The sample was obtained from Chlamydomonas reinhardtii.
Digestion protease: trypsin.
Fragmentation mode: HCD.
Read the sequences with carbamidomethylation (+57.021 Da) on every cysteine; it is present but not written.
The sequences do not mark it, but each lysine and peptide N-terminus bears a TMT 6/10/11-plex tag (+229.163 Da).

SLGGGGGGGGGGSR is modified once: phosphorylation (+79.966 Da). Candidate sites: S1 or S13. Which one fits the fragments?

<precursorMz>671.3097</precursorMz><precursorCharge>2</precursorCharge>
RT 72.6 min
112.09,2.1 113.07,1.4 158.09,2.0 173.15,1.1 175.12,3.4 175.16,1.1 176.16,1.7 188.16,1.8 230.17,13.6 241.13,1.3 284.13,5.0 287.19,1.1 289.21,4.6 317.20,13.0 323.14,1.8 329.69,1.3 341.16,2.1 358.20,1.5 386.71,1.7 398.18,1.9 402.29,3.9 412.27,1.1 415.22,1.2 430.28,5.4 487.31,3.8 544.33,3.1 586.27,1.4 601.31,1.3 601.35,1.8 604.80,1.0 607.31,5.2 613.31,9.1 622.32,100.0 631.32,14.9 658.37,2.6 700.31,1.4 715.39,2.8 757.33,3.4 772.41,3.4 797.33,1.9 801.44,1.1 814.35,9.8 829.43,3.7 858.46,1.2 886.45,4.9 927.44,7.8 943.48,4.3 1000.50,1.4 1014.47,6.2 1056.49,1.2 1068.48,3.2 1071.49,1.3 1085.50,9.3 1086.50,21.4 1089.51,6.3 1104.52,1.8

The site that agrees with b1 at 317.20, b2 at 430.28 and b10 at 886.45 is S13 and not S1. So it is S13: SLGGGGGGGGGGS[Phospho]R.

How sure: secure
Peak assignments:
622.32 parent-H3PO4^2
230.17 intact tag
317.20 b1
814.35 y12-H3PO4
927.44 y13-H3PO4
430.28 b2
886.45 b10
289.21 a1
943.48 b11
402.29 a2
487.31 b3
829.43 b9
175.12 y1
772.41 b8
757.33 y11-H3PO4
544.33 b4
715.39 b7
658.37 b6
112.09 imm R-NH3
158.09 y1-NH3
601.35 b5
586.27 y8-H3PO4
700.31 y10-H3PO4
1000.50 b12
858.46 a10
801.44 a9
412.27 b2-H2O